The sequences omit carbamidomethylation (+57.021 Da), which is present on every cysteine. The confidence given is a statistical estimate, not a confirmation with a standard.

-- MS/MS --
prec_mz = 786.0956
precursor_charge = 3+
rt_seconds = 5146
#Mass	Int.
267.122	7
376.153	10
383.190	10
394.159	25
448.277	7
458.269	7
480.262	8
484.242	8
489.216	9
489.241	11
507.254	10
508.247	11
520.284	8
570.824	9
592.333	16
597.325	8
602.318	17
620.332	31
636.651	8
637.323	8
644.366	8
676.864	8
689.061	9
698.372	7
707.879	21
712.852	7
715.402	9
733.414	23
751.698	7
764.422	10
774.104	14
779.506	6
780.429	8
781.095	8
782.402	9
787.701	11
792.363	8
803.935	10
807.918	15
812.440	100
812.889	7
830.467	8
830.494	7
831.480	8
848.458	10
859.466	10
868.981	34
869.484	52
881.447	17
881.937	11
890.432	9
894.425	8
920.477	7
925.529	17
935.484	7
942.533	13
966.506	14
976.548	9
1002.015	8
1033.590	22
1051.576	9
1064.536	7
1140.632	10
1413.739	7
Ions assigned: y4 448.277; y8 942.533; y10 1140.632; y10++ 570.824; y13 1413.739; y15++ 812.440; y16++ 868.981; y17++ 925.529; b3 394.159; b4 507.254; b5 620.332; b6 733.414; b7 830.467; y13-H2O++ 698.372; y15-NH3++ 803.935; b3-H2O 376.153; b4-H2O 489.241; b5-H2O 602.318; b6-H2O 715.402; a5 592.333; prec-NH3+++ 780.429; int PIN(deam)G 383.190; int PIN(deam)GT 484.242; y16++ isotope 869.484
Possible identities:
1. YETLILPIN(deam)GTPTPFHISTIK (85%)
Formula: C111H174N24O32
Calculated mass: 2355.2726 Da
Precursor mass error: -3.2 ppm
Matched intensity: 54%
Backbone bonds with an ion: 9 of 20
Order not fixed by the main ion series: Y1-T3, N9-T11, P12-T13, P14-I17, S18-K21

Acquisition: Organism of origin: Adineta vaga. Sample details: material: whole animal soluble protein extract. Digestion of the proteins employed trypsin. Acquisition was done on timsTOF Pro.